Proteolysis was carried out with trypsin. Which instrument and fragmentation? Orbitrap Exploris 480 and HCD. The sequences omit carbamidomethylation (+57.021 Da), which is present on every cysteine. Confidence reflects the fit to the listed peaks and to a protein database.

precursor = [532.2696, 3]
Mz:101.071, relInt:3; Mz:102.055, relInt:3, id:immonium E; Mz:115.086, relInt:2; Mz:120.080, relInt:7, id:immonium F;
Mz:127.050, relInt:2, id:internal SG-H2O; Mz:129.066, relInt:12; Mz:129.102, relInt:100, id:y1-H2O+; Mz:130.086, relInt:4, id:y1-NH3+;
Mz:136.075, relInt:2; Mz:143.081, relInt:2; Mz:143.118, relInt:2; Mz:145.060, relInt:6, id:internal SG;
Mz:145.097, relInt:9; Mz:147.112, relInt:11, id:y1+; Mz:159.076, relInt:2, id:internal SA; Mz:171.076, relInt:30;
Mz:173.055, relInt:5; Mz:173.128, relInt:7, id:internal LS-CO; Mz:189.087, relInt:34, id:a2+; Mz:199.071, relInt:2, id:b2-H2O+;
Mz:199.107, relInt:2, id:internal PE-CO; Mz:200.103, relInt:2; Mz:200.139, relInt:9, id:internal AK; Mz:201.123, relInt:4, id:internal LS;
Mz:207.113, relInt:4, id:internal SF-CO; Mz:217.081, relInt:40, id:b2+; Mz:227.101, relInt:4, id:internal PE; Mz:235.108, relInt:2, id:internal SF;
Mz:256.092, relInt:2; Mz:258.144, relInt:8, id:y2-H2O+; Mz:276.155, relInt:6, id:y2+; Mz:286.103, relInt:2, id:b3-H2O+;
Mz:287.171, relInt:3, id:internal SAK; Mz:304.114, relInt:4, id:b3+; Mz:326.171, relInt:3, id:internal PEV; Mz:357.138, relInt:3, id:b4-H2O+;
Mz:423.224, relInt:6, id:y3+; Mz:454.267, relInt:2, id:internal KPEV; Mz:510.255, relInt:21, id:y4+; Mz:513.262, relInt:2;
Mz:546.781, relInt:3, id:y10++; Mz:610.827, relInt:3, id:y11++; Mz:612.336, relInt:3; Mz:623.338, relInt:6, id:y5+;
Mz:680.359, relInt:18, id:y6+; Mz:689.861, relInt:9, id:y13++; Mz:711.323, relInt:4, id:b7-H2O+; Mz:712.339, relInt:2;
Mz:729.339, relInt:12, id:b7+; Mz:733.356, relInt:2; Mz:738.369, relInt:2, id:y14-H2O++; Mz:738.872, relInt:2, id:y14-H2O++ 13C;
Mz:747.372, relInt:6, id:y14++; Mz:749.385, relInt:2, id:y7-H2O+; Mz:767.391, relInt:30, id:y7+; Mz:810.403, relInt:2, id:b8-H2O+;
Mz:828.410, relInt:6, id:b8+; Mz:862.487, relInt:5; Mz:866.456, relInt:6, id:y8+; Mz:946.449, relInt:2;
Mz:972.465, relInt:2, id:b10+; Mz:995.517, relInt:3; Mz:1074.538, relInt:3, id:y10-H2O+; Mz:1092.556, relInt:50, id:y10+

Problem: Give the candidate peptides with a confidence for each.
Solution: TDSAKPEVSGLSFEK, firm, 99%

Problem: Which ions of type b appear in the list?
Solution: b2, b3, b7, b8 and b10.

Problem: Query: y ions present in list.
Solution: y1, y2, y3, y4, y5, y6, y7, y8, y10, y11, y13 and y14.

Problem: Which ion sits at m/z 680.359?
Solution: The annotation at m/z 680.359 is y6+, which stands for the last 6 residues (GLSFEK), charge 1+.